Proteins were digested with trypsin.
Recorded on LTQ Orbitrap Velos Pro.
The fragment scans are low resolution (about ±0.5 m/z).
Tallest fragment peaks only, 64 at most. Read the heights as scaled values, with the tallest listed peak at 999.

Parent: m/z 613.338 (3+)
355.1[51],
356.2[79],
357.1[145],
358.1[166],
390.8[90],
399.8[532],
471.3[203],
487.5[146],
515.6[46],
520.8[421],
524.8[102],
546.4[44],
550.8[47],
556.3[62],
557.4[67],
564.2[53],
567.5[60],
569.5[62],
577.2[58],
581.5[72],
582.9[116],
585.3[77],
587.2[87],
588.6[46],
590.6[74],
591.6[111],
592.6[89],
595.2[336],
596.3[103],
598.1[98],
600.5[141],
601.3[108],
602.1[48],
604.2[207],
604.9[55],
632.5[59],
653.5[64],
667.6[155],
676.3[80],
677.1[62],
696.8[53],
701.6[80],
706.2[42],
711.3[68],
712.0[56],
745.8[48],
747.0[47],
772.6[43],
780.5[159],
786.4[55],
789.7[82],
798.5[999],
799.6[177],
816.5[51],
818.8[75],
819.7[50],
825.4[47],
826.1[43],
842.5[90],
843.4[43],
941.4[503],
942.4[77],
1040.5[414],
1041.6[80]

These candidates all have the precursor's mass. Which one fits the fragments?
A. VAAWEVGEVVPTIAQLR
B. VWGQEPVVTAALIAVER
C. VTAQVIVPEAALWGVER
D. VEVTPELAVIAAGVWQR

A; VAAWEVGEVVPTIAQLR. Matched b and y ions stand at 11 for A, 4 for B, 5 for C and 2 for D.

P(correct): 0.90
Fragment ions: {"y7^2": 399.8, "b9^2": 471.3, "y4": 487.5, "b10^2": 520.8, "b5": 557.4, "b11^2": 569.5, "y11-H2O^2": 582.9, "y5": 600.5, "b13-H2O^2": 667.6, "y6": 701.6, "y13^2": 706.2, "y7-H2O": 780.5, "y7": 798.5, "y7 isotope": 799.6, "b8": 842.5, "b8 isotope": 843.4, "b9": 941.4, "b9 isotope": 942.4, "b10": 1040.5, "b10 isotope": 1041.6}